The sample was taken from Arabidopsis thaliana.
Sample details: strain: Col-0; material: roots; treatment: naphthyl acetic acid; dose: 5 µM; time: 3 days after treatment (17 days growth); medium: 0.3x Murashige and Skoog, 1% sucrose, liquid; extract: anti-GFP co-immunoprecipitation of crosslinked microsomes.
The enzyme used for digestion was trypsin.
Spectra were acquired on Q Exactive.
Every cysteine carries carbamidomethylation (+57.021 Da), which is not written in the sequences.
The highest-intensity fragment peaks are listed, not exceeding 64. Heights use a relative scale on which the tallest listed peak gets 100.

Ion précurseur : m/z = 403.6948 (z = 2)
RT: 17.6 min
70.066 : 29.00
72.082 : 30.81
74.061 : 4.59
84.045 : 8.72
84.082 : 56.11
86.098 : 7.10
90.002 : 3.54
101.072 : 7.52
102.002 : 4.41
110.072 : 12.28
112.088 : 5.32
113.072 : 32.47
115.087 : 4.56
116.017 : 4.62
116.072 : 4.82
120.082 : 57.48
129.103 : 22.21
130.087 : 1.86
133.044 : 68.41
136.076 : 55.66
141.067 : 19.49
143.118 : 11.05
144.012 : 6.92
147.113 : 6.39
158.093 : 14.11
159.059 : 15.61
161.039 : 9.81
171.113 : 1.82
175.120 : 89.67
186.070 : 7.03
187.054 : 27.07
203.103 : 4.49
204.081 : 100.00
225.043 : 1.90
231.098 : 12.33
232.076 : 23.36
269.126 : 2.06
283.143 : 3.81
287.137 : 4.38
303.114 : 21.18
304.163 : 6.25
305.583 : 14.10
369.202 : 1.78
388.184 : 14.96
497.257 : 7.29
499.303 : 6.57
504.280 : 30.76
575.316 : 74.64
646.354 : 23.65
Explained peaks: {"y1 +R": 175.120, "y2 +E": 304.163, "y4 +VT": 504.280, "y5 +A": 575.316, "y6 +A": 646.354, "b2 +CA": 232.076, "b3 +A": 303.114, "y1-NH3": 158.093, "y2-NH3": 287.137, "y3-NH3": 388.184, "a1": 133.044, "a2": 204.081, "int(AV-CO)": 143.118, "int(AV)": 171.113, "int(TE-CO)": 203.103, "int(TE)": 231.098, "Imm-V": 72.082, "Imm-T": 74.061, "Imm-E-H2O": 84.045, "Imm-R-NH3": 112.088}
Shortlist:
- CAAVTER - secure
Molecular formula: C31H55N11O12S
Monoisotopic mass: 805.3752 Da
Error: -0.2 ppm
Share of listed intensity explained: 56%
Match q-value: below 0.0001
Precursor neutral mass: 805.375 Da
Order not shown by the fragments: V4-T5